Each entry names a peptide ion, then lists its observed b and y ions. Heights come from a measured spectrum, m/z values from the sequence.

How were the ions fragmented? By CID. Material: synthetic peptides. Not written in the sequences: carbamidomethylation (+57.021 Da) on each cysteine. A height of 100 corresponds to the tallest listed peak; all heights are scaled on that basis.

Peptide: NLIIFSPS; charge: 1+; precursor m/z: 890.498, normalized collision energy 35
290.135 2 y3+
341.218 15 b3+
437.203 4 y4+
454.302 13 b4+
550.287 8 y5+
601.371 22 b5+
663.371 3 y6+
688.403 100 b6+
785.456 3 b7+

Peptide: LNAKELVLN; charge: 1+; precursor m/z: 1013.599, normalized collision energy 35
427.266 2 b4+
556.309 9 b5+
669.393 16 b6+
715.435 2 y6+
768.461 67 b7+
786.472 3 y7+
881.545 100 b8+

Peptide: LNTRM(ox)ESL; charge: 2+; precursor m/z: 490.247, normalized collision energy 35
219.134 20 y2+
228.134 23 b2+
329.182 5 b3+
381.184 7 b6++
424.700 100 b7++
433.705 16 y7++
485.283 4 b4+
632.318 5 b5+
651.313 12 y5+
752.361 55 y6+
761.361 36 b6+
848.393 18 b7+
866.404 14 y7+

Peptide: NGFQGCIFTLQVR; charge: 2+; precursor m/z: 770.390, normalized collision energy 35
274.187 19 y2+
319.140 23 b3+
402.246 54 y3+
447.199 8 b4+
504.220 6 b5+
515.330 31 y4+
518.784 11 y8++
611.324 23 y10++
616.378 66 y5+
664.251 7 b6+
684.858 24 y11++
713.369 15 y12++
763.446 80 y6+
777.335 3 b7+
876.530 43 y7+
924.403 12 b8+
1025.451 12 b9+
1036.561 22 y8+
1093.582 100 y9+
1138.535 17 b10+
1221.641 55 y10+
1266.594 14 b11+
1365.662 13 b12+
1368.709 1 y11+

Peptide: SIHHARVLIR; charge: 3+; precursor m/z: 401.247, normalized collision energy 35
175.119 2 y1+
201.123 2 b2+
338.182 3 b3+
351.693 1 b6++
364.250 9 y6++
432.780 50 y7++
500.355 3 y4+
501.309 100 y8++

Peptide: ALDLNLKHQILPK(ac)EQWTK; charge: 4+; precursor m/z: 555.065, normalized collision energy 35
185.128 4 b2+
248.160 2 y2+
281.653 2 y4++
300.155 2 b3+
345.198 1 b9+++
346.174 2 y5++
382.893 4 b10+++
420.587 17 b11+++
434.240 12 y3+
453.264 2 b8++
479.753 47 y7++
483.933 1 y11+++
509.640 37 b13+++
517.293 4 b9++
526.631 1 y12+++
527.282 6 b5+
536.295 8 y8++
562.298 10 y4+
573.835 10 b10++
595.340 6 b15+++
602.340 1 y14+++
630.377 33 b11++
640.366 8 b6+
656.867 4 y10++
657.367 9 b16+++
678.904 100 b12++
691.341 46 y5+
716.072 8 y17+++
725.396 1 y11++
763.956 20 b13++
768.461 1 b7+
828.478 6 b14++
861.446 1 y6+
892.507 10 b15++
958.499 13 y7+
959.549 7 y15++
985.547 2 b16++
1259.747 1 b11+

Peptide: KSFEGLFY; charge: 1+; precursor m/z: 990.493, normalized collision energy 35
329.150 4 y2+
363.203 2 b3+
492.245 14 b4+
549.267 6 b5+
628.298 3 y5+
662.351 67 b6+
775.366 5 y6+
809.419 100 b7+
862.398 3 y7+

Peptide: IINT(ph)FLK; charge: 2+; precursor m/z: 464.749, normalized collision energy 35
147.113 3 y1+
227.175 21 b2+
260.197 2 y2+
294.643 2 y4++
341.218 4 b3+
351.665 1 y5++
407.265 7 y3+
408.207 5 y6++
522.232 1 b4+
588.279 3 y4+
669.301 1 b5+
702.322 100 y5+
782.385 3 b6+
815.406 11 y6+

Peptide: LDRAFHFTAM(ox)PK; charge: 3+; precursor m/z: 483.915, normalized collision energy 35
147.113 4 y1+
228.632 1 b4++
229.118 6 b2+
231.623 1 y4++
244.166 11 y2+
282.147 4 y5++
302.166 3 b5++
355.681 13 y6++
370.696 100 b6++
385.219 6 b3+
391.201 5 y3+
424.210 15 y7++
444.230 59 b7++
456.257 10 b4+
462.238 25 y4+
494.754 5 b8++
497.744 1 y8++
530.272 9 b9++
563.286 58 y5+
603.325 33 b5+
603.790 73 b10++
611.313 10 y10++
652.316 9 b11++
668.827 23 y11++
710.354 61 y6+
740.384 33 b6+
847.413 1 y7+

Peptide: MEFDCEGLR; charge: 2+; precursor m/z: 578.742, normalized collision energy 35
175.119 2 y1+
261.090 33 b2+
288.203 2 y2+
345.224 9 y3+
408.159 8 b3+
448.700 12 y7++
474.267 6 y4+
513.221 2 y8++
523.186 7 b4+
634.298 14 y5+
683.216 2 b5+
749.325 24 y6+
812.259 3 b6+
896.393 100 y7+
982.365 4 b8+
1025.436 11 y8+

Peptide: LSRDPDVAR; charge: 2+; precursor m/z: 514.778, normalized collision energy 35
175.119 11 y1+
345.224 68 y3+
357.224 5 b3+
414.720 2 y7++
458.236 2 y8++
472.251 93 b4+
557.304 100 y5+
672.331 6 y6+
684.331 71 b6+
783.400 6 b7+
854.437 11 b8+

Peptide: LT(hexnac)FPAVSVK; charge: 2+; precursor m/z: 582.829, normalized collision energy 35
216.644 1 y4++
333.213 7 y3+
374.224 34 y7++
418.218 15 b2+
432.282 1 y4+
503.319 1 y5+
526.287 1 y8++
565.287 7 b3+
600.372 48 y6+
747.440 100 y7+

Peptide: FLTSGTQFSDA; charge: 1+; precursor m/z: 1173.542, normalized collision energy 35
362.207 2 b3+
439.182 7 y4+
449.239 3 b4+
506.261 2 b5+
567.241 14 y5+
607.309 2 b6+
668.289 3 y6+
725.310 13 y7+
735.367 17 b7+
812.342 34 y8+
882.436 41 b8+
913.390 58 y9+
969.468 14 b9+
1026.474 6 y10+
1084.495 100 b10+

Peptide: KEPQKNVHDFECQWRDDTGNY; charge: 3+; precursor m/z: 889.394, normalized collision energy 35
296.124 1 y2+
353.146 2 y3+
420.678 2 y7++
454.193 2 y4+
481.264 3 b8++
483.256 1 b4+
538.778 13 b9++
611.351 3 b5+
612.312 5 b10++
657.762 1 y10++
676.833 15 b11++
684.247 3 y6+
722.283 1 y11++
725.394 1 b6+
756.849 6 b12++
820.878 6 b13++
824.462 8 b7+
840.348 14 y7+
853.331 5 y13++
913.918 9 b14++
921.860 11 y14++
961.521 3 b8+
991.968 9 b15++
1026.427 9 y8+
1028.416 4 y16++
1049.482 13 b16++
1076.548 3 b9+
1092.464 5 y17++
1106.995 20 b17++
1154.486 3 y9+
1156.493 1 y18++
1157.519 12 b18++
1186.030 13 b19++
1205.019 100 y19++
1243.051 18 b20++
1269.541 11 y20++
1314.517 7 y10+
1352.659 1 b11+
1443.559 2 y11+
1590.628 9 y12+
1705.655 3 y13+